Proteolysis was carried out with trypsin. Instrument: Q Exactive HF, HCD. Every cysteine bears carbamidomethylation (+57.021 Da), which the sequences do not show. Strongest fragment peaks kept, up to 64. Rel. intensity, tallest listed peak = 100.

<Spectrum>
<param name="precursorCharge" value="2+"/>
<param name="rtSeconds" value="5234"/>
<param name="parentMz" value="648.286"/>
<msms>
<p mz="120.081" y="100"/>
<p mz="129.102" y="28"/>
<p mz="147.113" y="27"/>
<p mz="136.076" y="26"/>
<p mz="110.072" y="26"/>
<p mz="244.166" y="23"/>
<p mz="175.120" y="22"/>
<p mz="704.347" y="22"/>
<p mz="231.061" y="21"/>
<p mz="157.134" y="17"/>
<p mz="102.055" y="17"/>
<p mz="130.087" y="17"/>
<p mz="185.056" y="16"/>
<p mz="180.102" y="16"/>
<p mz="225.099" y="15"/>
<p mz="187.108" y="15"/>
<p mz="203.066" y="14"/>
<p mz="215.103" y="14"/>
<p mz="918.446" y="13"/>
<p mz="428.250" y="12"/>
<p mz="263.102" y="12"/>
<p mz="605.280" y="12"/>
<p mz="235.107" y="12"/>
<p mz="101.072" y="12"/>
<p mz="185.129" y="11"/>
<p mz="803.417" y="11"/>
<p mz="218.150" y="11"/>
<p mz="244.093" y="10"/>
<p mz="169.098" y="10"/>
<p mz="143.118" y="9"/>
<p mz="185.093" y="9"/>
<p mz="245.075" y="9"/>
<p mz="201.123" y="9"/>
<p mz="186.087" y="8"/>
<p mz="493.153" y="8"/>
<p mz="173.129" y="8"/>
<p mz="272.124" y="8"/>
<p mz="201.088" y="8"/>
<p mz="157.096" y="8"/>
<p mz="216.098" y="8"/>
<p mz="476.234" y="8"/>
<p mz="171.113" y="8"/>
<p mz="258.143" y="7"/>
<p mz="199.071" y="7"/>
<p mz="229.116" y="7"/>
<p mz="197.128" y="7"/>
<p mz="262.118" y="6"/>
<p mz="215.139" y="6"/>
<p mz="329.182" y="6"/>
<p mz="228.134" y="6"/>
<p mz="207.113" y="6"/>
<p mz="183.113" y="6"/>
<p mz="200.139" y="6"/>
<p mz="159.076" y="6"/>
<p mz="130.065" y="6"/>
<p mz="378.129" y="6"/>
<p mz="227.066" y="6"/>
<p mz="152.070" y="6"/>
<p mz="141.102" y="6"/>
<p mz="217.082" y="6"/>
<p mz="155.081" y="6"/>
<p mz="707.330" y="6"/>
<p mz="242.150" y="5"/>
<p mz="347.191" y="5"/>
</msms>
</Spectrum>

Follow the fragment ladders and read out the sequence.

For precursor m/z 648.286 and charge 2+: neutral mass 1294.557 Da.

y series (read from the C-terminus; start 19.018, water plus a proton):
y1 147.113: +128.095 = K
y2 218.150: +71.037 = A
y3 347.191: +129.041 = E
y4 476.234: +129.043 = E
y5 605.280: +129.046 = E
y6 704.347: +99.067 = V
y7 803.417: +99.070 = V
y8 918.446: +115.029 = D
Step from the last y ion to MH+: 377.12 = an open gap

b series, N-terminal end first, starting from the mass of a proton (1.007):
b2 231.061: +230.054 = a gap consistent with D + D
b3 378.129: +147.068 = F
b4 493.153: +115.024 = D

Result: [gap 230.054]FDVVEEEAK, incomplete where a mass is shown.

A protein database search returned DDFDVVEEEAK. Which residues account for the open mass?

DD accounts for the 230.054 gap (calc. 230.054).
Peptide mass: 1294.556 Da (calculated).

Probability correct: 0.99
Matched peaks: 102.055 imm. E | 120.081 imm. F | 129.102 y1-H2O | 130.087 y1-NH3 | 147.113 y1 | 200.139 y2-H2O | 201.123 y2-NH3 | 203.066 a2 | 218.150 y2 | 231.061 b2 | 329.182 y3-H2O | 347.191 y3 | 378.129 b3 | 476.234 y4 | 493.153 b4 | 605.280 y5 | 704.347 y6 | 803.417 y7 | 918.446 y8